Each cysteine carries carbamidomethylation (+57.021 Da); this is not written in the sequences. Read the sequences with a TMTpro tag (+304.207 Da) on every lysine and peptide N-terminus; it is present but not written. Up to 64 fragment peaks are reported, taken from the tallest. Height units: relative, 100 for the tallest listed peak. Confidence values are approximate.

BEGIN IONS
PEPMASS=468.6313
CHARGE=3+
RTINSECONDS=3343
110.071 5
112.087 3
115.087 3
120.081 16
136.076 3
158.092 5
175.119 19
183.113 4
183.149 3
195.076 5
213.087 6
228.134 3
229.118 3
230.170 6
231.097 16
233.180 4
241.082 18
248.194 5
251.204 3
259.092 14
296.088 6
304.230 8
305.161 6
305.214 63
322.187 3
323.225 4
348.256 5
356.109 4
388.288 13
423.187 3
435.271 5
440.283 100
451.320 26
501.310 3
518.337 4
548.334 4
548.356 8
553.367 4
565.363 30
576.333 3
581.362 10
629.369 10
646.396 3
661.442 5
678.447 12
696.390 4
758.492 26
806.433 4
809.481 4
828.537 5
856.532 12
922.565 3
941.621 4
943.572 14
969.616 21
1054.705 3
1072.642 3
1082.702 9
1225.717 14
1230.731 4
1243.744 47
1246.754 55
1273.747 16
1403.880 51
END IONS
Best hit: RGQPLLLFR
Chance of being right: 0.99
Modified residues: only the fixed ones
Formula: C59[13C]7H111N17[15N]2O14
Theoretical neutral mass: 1402.8733 Da
Share of listed intensity explained: 38%
Protein match: D-3-phosphoglycerate dehydrogenase (Phgdh, O08651)
Species: Rattus norvegicus
Observed mass: 1402.872 Da
Stretches of unproven order: none
Assigned peaks:
immonium R-NH3	112.087
immonium F	120.081
y1-NH3	158.092
y1	175.119
y2-NH3	305.161
intact tag	305.214
y2	322.187
y3	435.271
b2-NH3	501.310
b2	518.337
y4	548.356
b3-NH3	629.369
b3	646.396
y5	661.442
y6	758.492
a5	828.537
b5	856.532
a6	941.621
y8	943.572
b6	969.616
a7	1054.705
b7	1082.702
parent	1403.880

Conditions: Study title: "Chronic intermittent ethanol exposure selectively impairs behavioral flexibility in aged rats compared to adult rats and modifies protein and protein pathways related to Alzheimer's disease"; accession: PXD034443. The sample derives from Rattus norvegicus. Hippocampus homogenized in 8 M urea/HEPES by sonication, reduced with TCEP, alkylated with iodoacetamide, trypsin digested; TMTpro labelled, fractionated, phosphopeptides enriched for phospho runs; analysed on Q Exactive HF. Sample details: material: hippocampus; time: aged (70 weeks old at start); tmt mix: ethanol gavage and water gavage rats; fraction: 19. Peptides were produced with trypsin as the protease. Recorded on Q Exactive HF.